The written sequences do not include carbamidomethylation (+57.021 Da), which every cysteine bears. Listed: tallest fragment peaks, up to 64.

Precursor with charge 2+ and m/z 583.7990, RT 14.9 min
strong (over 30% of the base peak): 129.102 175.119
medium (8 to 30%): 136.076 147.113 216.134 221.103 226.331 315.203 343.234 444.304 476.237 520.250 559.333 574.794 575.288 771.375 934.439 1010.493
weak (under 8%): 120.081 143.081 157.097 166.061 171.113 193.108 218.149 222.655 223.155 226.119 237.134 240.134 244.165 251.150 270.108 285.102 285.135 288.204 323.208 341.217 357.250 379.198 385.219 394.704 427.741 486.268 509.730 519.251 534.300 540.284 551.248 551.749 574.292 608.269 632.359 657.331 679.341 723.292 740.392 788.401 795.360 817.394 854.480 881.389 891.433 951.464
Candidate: SKYNDDIRR
Probability: 99%
Could also be: none
PTMs: none; Precursor error: -0.5 ppm; Intensity explained: 38%; Bond coverage: 6 of 8; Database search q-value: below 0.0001; From protein: Mitochondrial fission 1 protein (Fis1, P84817); Position in protein: 45-53; Protein's organism: Rattus norvegicus; Observed mass: 1165.583 Da
Peak assignments:
136.076	Y immonium
175.119	y1
216.134	b2
379.198	b3
385.219	DIR internal
394.704	y6++
444.304	y3
476.237	y7++
540.284	y8++
559.333	y4
574.794	precursor-H2O++
575.288	precursor-NH3++
608.269	b5
657.331	y5-NH3
723.292	b6
771.375	y6-NH3
788.401	y6
934.439	y7-NH3
951.464	y7

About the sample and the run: The sample was obtained from Rattus norvegicus. Visual cortex homogenized in 8 M urea, reduced, alkylated, trypsin digested, C18 cleanup; nanoLC on PepMap Neo C18 with Orbitrap Exploris 480, positive mode, DDA (90 min gradient) and DIA (60 min, variable 8 m/z windows). Conditions of this sample: strain: Brown Norway; material: visual cortex; treatment: orchiectomy. Digest: trypsin. Instrument | Orbitrap Exploris 480.